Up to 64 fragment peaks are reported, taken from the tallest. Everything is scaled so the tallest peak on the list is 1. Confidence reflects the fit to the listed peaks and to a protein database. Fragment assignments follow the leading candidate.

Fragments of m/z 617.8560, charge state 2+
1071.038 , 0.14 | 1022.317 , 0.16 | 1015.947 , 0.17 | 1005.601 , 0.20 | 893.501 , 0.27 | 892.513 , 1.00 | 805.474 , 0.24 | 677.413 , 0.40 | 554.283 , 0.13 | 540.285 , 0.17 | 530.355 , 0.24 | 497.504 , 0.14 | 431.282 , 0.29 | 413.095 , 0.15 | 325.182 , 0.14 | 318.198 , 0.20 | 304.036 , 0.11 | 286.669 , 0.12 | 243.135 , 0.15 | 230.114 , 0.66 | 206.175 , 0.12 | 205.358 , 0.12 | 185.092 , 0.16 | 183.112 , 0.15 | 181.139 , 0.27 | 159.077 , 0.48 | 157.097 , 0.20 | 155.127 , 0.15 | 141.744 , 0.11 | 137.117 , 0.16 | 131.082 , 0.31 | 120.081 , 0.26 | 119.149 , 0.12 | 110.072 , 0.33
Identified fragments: 110.072 (imm(H)) | 120.081 (imm(F)) | 131.082 (a2) | 159.077 (b2) | 181.139 (y1) | 230.114 (b3) | 318.198 (y2) | 325.182 (b4-H2O) | 431.282 (y3) | 530.355 (y4) | 540.285 (b6-H2O) | 677.413 (y5) | 805.474 (y6) | 892.513 (y7) | 1005.601 (y8)
Candidates, best first:
1. SAALSQFVIHR[+6.0201] (0.99)
Mods: a heavy SILAC label on R11
Intensity explained: 65%
Bonds covered: 9 of 10
Precursor neutral mass: 1233.697 Da

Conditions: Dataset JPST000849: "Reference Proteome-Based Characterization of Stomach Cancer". Species of origin: Homo sapiens. Conditions of this sample: strain: SNU-1; material: cells; health: stomach cancer; fraction: fraction 7. The enzyme used for digestion was trypsin. Spectra were recorded on Q Exactive using HCD fragmentation.